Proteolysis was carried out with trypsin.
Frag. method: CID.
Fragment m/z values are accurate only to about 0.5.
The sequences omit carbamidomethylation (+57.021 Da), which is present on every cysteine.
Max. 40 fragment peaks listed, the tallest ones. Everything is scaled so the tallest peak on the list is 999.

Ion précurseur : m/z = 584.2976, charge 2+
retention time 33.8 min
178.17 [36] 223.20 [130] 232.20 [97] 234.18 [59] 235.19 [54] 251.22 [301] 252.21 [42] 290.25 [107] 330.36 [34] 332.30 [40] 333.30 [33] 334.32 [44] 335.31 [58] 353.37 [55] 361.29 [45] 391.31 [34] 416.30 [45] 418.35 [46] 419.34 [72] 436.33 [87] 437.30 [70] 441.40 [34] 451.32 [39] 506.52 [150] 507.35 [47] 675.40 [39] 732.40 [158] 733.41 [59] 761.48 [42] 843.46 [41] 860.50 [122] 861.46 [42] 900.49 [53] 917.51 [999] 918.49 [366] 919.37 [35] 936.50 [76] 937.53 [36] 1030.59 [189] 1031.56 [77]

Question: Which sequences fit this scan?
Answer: HLGQGNSLEGR (firm, 99%)

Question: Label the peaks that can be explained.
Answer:
223.20,a2
232.20,y2
234.18,b2-NH3
251.22,b2
290.25,b3-H2O
361.29,y3
418.35,b4-H2O
419.34,b4-NH3
436.33,b4
675.40,y6
732.40,y7
733.41,y7 iso1
843.46,y8-NH3
860.50,y8
861.46,y8 iso1
900.49,y9-NH3
917.51,y9
918.49,y9 iso1
936.50,b9
937.53,b9 iso1
1030.59,y10
1031.56,y10 iso1